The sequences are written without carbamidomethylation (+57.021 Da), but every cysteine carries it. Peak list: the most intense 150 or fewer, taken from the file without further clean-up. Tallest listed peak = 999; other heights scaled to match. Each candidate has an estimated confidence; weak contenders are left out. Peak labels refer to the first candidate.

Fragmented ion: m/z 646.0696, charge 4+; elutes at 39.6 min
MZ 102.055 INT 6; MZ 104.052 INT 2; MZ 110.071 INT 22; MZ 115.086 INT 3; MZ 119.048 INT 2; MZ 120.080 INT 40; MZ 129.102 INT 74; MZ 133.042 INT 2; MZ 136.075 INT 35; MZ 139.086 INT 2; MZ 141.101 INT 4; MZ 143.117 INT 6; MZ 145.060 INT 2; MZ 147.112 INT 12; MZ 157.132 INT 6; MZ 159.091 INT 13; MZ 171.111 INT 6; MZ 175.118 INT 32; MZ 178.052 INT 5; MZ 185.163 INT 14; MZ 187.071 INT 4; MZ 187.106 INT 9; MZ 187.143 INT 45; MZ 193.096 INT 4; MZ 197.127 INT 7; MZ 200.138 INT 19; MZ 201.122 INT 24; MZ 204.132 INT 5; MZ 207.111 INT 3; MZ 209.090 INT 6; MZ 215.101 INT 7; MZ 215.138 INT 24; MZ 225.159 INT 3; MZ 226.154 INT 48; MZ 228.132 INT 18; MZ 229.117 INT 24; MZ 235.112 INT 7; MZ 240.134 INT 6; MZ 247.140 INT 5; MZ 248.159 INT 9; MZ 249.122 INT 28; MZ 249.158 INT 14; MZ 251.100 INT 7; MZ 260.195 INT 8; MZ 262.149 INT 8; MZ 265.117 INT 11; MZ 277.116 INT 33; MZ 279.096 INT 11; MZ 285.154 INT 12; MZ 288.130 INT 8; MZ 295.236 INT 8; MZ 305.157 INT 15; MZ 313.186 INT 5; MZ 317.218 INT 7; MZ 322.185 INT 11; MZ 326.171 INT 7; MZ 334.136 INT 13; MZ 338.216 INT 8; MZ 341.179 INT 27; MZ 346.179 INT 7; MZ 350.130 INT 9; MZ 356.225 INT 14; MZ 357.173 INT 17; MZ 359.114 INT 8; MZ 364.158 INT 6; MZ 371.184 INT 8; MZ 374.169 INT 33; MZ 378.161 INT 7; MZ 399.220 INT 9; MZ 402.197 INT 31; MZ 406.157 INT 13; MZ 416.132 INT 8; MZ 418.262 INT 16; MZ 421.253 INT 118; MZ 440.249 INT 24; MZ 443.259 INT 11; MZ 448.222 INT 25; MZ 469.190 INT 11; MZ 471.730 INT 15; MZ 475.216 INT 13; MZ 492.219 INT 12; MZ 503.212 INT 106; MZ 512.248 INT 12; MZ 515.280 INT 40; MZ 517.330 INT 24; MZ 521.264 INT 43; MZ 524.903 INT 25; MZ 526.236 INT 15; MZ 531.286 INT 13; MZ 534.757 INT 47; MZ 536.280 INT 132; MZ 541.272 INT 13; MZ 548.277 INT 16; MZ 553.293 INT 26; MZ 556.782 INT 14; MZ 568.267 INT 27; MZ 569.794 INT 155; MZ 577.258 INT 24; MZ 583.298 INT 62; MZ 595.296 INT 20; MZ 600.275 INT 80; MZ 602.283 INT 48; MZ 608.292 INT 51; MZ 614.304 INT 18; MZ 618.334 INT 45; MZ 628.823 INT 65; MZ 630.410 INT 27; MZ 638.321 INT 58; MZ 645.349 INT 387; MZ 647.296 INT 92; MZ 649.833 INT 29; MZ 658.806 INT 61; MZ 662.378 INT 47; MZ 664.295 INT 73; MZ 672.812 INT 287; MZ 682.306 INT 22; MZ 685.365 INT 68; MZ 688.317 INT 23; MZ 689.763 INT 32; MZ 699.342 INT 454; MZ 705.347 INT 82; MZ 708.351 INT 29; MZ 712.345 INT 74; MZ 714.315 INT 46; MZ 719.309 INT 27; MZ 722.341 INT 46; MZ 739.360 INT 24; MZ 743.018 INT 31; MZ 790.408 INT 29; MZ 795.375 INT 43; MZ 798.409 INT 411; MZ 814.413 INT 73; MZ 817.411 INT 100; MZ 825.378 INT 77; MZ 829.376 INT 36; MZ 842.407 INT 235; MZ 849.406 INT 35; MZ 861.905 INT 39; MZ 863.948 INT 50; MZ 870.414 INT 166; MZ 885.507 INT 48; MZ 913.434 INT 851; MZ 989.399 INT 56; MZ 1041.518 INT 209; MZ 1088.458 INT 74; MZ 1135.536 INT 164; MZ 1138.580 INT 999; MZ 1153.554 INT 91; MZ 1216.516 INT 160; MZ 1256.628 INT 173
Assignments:
ion	m/z
immonium E	102.055
immonium H	110.071
immonium F	120.080
immonium Y	136.075
internal LG-CO	143.117
internal LG	171.111
y1	175.118
internal DV-CO	187.106
internal VP	197.127
internal NL-CO	200.138
internal EV-CO	201.122
internal DV	215.101
internal PK	226.154
internal NL	228.132
internal EV	229.117
internal VF	247.140
internal EF-CO	249.122
internal YD-CO	251.100
internal EF	277.116
internal YD	279.096
internal NLG	285.154
y2-NH3	305.157
y2	322.185
internal EVP	326.171
b3-H2O	338.216
internal PKD	341.179
internal GYE	350.130
b3	356.225
internal EHP	364.158
internal PEF	374.169
internal DVY	378.161
internal EFE	406.157
y3	421.253
internal VPKD	440.249
y7-H2O 2+	448.222
internal PEFE	503.212
y8 2+	521.264
b9-NH3 2+	526.236
b9 2+	534.757
y4	536.280
y13 3+	548.277
y9 2+	569.794
b15 3+	595.296
b10 2+	608.292
b11-NH3 2+	664.295
b11 2+	672.812
y5-NH3	682.306
b6-NH3	688.317
y5	699.342
b6	705.347
b12 2+	722.341
y6	798.409
a7	814.413
b7-NH3	825.378
b7	842.407
y14-NH3 2+	861.905
y14 2+	870.414
y7	913.434
y8	1041.518
y9	1138.580
Best hit: KNLGYEHPEFEVPKDVYDVFR (very strong)
PTMs: none | Elemental formula: C120H173N29O35 | Mass error: -6.0 ppm

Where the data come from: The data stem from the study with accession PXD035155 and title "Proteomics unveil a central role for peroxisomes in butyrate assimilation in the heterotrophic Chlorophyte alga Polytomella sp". Derived from Polytomella sp. SAG 198.80. Sample details: strain: SAG 198.80; material: cells; medium: HAP medium with acetate (1 gC/L); time: exponential growth phase. The peptides come from proteins digested with trypsin. What were the spectra measured on? Q Exactive HF.